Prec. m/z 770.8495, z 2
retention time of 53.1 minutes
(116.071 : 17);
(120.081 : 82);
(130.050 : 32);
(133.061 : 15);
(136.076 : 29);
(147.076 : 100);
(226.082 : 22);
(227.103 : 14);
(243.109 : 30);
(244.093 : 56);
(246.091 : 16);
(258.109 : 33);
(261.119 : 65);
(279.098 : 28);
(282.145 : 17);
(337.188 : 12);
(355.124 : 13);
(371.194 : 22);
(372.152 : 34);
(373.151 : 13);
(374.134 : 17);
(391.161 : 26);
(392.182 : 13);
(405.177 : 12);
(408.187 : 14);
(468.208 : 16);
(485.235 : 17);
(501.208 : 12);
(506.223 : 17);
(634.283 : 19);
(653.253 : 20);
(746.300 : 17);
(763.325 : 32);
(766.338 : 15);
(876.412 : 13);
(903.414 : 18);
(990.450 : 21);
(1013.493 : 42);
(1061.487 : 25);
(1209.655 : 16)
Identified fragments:
  147.076 y1 +Q
  261.119 y2 +N
  408.187 y3 +F
  279.098 b2 +YD
  392.182 b3 +I
  506.223 b4 +N
  634.283 b5 +Q
  763.325 b6 +E
  876.412 b7 +I
  130.050 y1-NH3
  243.109 y2-H2O
  244.093 y2-NH3
  391.161 y3-NH3
  746.300 b6-NH3
  258.109 int. QE
  371.194 int. QEI
  372.152 int. NQE
  405.177 int. QEF
  485.235 int. INQE
  120.081 imm F
  136.076 imm Y
Possible peptides:
1. YDINQEIQEFNQ | confident, 99%
Mods: none
Elemental formula: C67H97N17O25
Share of listed intensity explained: 67%
Bonds covered: 9 of 11
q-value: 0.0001
Source protein: Cytochrome b559 subunit alpha (psbE, P09190)
Residues: 70-81
Taxon: Synechocystis sp.
Residues the ladder does not order: Y1-D2, Q8-E9

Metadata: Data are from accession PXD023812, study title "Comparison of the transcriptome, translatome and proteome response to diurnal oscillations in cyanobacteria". Source organism: Synechocystis sp. PCC 6803 substr. GT-I. Digestion of the proteins employed trypsin. Fragment spectra were generated by HCD and measured on Q Exactive HF.